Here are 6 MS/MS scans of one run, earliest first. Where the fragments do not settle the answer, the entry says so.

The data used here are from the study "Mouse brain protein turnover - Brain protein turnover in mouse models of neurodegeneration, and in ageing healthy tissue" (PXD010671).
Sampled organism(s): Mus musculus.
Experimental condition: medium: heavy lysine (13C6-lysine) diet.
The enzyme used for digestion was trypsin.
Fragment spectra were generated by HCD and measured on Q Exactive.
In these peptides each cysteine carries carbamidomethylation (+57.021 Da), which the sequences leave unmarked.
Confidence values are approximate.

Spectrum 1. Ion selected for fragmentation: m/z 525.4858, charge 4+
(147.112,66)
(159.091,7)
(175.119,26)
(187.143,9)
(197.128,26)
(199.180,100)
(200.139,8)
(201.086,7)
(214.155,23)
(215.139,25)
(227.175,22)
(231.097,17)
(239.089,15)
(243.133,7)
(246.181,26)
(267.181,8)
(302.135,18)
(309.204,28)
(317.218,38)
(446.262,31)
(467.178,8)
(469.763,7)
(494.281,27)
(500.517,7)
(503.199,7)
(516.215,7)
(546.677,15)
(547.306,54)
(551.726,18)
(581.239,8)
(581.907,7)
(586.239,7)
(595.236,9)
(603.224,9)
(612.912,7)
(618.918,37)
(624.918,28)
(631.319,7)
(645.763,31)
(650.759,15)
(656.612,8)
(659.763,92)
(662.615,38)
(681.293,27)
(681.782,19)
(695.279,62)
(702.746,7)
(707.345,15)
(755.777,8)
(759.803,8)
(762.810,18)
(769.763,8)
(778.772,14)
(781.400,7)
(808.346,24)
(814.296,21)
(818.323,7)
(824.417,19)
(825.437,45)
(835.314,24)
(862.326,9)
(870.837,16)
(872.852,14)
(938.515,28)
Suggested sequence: LLEAHEEQNSEAYTEAVK, carrying a calcium ion in place of two protons (+37.947 Da) at an undetermined site - fairly confident, 90%
Identified fragments:
199.180: a2
659.763: b11++
147.112: y1
695.279: b12++
547.306: y5
662.615: y17+++
317.218: y3
446.262: y4
624.918: y16+++
246.181: y2
215.139: internal LE-CO
227.175: b2
551.726: b9++
302.135: internal TEA
231.097: internal TE
650.759: b11-H2O++
595.236: b10++
759.803: y13-NH3++
581.907: y15+++
818.323: b14-H2O++
201.086: internal EA
243.133: internal LE
586.239: b10-H2O++
781.400: y7

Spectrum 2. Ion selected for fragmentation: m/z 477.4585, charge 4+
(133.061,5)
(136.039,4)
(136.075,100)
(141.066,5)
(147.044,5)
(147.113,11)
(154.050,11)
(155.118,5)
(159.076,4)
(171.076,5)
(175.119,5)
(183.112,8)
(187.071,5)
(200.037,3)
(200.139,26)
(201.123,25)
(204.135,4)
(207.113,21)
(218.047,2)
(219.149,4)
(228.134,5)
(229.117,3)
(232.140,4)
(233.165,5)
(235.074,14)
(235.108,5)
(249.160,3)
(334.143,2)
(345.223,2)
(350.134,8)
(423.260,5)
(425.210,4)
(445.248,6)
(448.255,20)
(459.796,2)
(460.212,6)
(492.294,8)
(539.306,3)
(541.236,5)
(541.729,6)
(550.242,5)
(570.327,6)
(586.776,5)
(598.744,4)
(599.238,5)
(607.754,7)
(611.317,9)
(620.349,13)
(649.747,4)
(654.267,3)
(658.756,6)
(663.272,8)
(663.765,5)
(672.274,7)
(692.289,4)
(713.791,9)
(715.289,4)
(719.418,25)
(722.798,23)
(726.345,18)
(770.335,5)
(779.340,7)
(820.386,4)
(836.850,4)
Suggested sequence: YADLTEDQLPSCESLK plus a potassium ion in place of a proton (+37.956 Da), site not determined - tentative, 40%; other - tentative, 60%
Identified fragments:
136.075: immonium Y
201.123: internal SL
722.798: y12++
207.113: a2
147.113: y1
713.791: y12-H2O++
350.134: b3
663.272: y11-H2O++
183.112: internal SL-H2O
779.340: y13++
607.754: y10++
672.274: y11++
541.729: y9-NH3++
235.108: b2
770.335: y13-H2O++
541.236: y9-H2O++
550.242: y9++
187.071: internal AD
599.238: y10-NH3++
663.765: y11-NH3++
598.744: y10-H2O++
836.850: y14++
159.076: internal AD-CO
229.117: internal DL

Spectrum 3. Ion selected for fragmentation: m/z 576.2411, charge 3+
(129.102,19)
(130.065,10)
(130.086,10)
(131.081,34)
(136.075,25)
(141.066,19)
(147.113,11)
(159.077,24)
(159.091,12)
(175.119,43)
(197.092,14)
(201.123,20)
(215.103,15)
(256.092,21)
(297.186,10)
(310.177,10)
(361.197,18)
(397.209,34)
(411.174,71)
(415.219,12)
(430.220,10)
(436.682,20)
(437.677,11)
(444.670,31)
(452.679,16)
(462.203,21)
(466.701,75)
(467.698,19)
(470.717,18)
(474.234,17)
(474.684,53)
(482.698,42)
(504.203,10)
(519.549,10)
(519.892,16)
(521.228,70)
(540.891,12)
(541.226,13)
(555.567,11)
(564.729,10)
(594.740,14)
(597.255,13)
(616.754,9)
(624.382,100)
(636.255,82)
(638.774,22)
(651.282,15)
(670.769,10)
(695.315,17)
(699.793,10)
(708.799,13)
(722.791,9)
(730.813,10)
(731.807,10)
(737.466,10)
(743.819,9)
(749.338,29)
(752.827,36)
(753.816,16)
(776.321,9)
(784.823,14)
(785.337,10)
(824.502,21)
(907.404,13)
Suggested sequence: no confident match

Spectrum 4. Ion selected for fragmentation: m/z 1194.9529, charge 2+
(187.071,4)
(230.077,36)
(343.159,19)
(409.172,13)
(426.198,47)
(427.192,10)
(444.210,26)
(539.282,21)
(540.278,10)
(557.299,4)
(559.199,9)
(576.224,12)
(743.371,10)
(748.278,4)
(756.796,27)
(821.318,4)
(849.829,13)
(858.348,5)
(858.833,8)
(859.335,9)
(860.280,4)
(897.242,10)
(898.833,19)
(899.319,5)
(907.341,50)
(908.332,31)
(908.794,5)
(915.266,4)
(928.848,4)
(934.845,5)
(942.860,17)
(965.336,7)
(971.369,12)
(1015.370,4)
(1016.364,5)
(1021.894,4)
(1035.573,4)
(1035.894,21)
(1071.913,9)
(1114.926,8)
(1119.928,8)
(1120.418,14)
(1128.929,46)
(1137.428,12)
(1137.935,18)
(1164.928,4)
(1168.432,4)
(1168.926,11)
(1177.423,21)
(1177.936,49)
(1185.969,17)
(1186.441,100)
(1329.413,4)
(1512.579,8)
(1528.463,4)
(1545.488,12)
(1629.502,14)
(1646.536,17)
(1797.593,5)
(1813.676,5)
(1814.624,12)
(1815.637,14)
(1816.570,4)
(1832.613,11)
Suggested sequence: DNLTLWTSENQGDEGDAGEGEN plus a calcium ion in place of two protons (+37.947 Da), site not determined - tentative, 40%; other - tentative, 60%
Identified fragments:
1186.441: precursor-NH3++
426.198: b4-H2O
230.077: b2
444.210: b4
539.282: b5-H2O
343.159: b3
1646.536: y16
1815.637: y17-H2O isotope
1629.502: y16-NH3
1545.488: y15
576.224: y6
1814.624: y17-H2O
1832.613: y17
743.371: b6
897.242: y9-H2O
559.199: y6-NH3
1813.676: b16
557.299: b5
187.071: internal DA
748.278: y8
1528.463: y15-NH3
1329.413: y13
915.266: y9

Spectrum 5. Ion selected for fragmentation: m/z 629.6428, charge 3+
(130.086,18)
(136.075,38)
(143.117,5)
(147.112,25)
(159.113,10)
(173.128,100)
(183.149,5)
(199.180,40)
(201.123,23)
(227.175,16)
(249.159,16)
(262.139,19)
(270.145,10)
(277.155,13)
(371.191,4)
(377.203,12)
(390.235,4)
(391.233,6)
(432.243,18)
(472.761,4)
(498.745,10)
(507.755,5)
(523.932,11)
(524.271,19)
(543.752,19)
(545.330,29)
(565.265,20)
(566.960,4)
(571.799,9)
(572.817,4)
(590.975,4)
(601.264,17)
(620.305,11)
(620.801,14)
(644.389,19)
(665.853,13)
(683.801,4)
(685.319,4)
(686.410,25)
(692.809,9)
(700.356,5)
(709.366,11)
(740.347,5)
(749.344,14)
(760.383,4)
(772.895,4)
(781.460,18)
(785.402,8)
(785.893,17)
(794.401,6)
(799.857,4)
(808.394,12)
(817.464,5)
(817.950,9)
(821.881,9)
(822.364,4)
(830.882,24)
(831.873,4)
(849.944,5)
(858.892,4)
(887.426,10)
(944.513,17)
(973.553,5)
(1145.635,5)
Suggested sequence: LLYLLESTDDPVITEK with a calcium ion in place of two protons (+37.947 Da) (unlocalised) - tentative, 40%; other - tentative, 60%
Identified fragments:
199.180: a2
136.075: immonium Y
147.112: y1
686.410: y6
830.882: y14++
130.086: y1-NH3
227.175: b2
749.344: y13++
377.203: y3
887.426: y15++
692.809: y12++
821.881: y14-H2O++
740.347: y13-H2O++
683.801: y12-H2O++
390.235: b3
822.364: y14-NH3++

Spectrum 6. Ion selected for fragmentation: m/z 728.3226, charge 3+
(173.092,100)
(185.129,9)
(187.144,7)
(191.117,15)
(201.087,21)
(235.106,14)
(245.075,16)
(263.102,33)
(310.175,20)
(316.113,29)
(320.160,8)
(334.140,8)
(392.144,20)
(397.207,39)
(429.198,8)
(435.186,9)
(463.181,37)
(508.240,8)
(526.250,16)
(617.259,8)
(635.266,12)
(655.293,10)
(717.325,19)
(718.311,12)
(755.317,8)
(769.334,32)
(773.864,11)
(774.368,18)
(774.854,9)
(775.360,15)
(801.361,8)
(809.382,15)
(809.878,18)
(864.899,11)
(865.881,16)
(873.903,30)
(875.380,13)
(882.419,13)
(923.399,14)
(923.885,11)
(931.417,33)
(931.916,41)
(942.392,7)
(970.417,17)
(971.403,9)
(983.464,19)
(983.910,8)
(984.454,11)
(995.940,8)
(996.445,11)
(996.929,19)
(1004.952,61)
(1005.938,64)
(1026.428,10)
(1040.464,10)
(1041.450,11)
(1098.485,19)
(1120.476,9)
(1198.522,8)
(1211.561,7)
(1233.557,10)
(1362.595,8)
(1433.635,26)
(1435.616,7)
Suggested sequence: TAFDEAIAELDTLNEESYK plus an aluminium ion in place of three protons (+23.958 Da), site not determined - fairly confident, 90%
Identified fragments:
173.092: b2
1005.938: y17++
397.207: y3
463.181: internal AFDE
263.102: internal FD
769.334: y6
316.113: internal DEA
201.087: internal EA
392.144: internal FDE
310.175: y2
996.929: y17-H2O++
983.464: y8
1098.485: y9
526.250: y4
865.881: y15-H2O++
245.075: internal DE
775.360: y13++ isotope
235.106: internal FD-CO
923.399: y16-H2O++
882.419: y7
718.311: y12++
635.266: b6
923.885: y16-NH3++
1041.450: y18++
655.293: y5
435.186: b4
185.129: internal AI
774.854: y13++
334.140: internal AFD
617.259: b6-H2O
320.160: b3
508.240: y4-H2O
801.361: y14-H2O++
429.198: internal DEAI
1435.616: y12